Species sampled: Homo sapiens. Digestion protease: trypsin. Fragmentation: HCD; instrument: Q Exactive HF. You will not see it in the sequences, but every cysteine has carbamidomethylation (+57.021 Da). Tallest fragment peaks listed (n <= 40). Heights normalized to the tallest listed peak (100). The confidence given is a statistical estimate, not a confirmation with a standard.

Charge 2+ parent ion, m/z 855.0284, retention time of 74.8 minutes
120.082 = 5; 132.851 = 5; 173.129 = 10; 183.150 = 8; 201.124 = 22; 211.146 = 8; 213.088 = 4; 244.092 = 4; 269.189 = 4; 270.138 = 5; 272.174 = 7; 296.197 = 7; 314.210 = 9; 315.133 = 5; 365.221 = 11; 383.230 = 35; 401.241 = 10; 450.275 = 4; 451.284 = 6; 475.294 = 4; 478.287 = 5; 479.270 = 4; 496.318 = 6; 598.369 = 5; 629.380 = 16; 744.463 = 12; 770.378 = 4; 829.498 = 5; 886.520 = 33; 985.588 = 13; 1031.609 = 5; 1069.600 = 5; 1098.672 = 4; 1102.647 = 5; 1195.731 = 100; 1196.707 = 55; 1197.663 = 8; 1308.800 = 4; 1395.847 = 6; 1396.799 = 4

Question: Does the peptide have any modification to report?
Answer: No, none to report.

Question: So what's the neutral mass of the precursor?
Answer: Applying (m/z − 1.00728) × 2 yields 1708.042 Da.

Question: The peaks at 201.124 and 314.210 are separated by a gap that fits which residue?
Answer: The residue mass of leucine or isoleucine (L/I) is 113.084, which matches the gap of 113.086.

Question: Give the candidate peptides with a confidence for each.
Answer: SLLSLPLVGSLPFLPR
Posterior probability: 99%

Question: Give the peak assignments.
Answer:
* 272.174 = y2
* 629.380 = y5
* 829.498 = y7
* 886.520 = y8
* 985.588 = y9
* 1098.672 = y10
* 1195.731 = y11
* 598.369 = y11²⁺
* 1308.800 = y12
* 1395.847 = y13
* 201.124 = b2
* 314.210 = b3
* 401.241 = b4
* 296.197 = b3-H2O
* 383.230 = b4-H2O
* 496.318 = b5-H2O
* 173.129 = a2
* 183.150 = int LP-CO
* 211.146 = int LP
* 120.082 = imm F

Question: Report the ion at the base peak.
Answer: At m/z 1195.731: y11, corresponding to the last 11 residues (PLVGSLPFLPR), charge 1+.

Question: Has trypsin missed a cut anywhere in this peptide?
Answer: None were missed.

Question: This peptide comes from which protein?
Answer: Steroid 17-alpha-hydroxylase/17,20 lyase (CYP17A1, P05093), residues 30 to 45.